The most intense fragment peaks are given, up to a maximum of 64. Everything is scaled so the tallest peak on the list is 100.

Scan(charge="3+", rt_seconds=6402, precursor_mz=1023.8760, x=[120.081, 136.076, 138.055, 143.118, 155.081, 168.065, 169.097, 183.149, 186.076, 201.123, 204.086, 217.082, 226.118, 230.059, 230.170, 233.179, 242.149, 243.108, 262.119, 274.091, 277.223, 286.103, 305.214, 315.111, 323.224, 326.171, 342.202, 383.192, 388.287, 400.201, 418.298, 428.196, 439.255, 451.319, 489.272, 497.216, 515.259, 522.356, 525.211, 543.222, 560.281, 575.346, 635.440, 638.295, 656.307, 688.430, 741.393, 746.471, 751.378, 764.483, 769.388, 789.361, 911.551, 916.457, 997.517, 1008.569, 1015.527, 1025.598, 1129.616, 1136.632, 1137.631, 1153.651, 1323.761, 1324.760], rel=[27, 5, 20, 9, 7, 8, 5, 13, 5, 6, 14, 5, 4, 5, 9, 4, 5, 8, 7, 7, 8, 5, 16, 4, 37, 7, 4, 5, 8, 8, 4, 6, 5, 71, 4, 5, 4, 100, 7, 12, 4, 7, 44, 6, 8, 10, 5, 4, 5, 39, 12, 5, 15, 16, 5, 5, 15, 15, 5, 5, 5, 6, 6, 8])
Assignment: C(cam)GPIDLLFVLDSSESIGLQNFEIAK(tmtpro) 99%
Calculated mass: 3068.6065 Da
Mass error: -0.1 ppm
Share of listed intensity explained: 72%
Cleavages seen: 15 of 24
Observed mass: 3068.606 Da
Residues whose order the peaks leave open: C1-P3, L10-I16, G17-L18
Peak labels: 120.081 imm(F); 155.081 int GP; 201.123 int SI; 217.082 int SE; 242.149 int LQ; 243.108 int QN; 262.119 int NF; 305.214 whole tag; 315.111 b3; 326.171 int PID; 342.202 int IDL; 383.192 int GPID; 400.201 a4; 428.196 b4; 439.255 int PIDL; 451.319 y1; 489.272 int DLLF; 522.356 y2; 525.211 b5-H2O; 543.222 b5; 635.440 y3; 638.295 b6-H2O; 656.307 b6; 741.393 a7; 746.471 y4-H2O; 751.378 b7-H2O; 764.483 y4; 769.388 b7; 911.551 y5; 916.457 b8; 997.517 b9-H2O; 1008.569 y6-NH3; 1015.527 b9; 1025.598 y6; 1136.632 y7-NH3; 1137.631 y7-NH3 iso1; 1153.651 y7; 1323.761 y9; 1324.760 y9 iso1

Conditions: The sample is from Homo sapiens. Proteins were subjected to digestion with trypsin. Data were collected with HCD fragmentation on Orbitrap Exploris 480.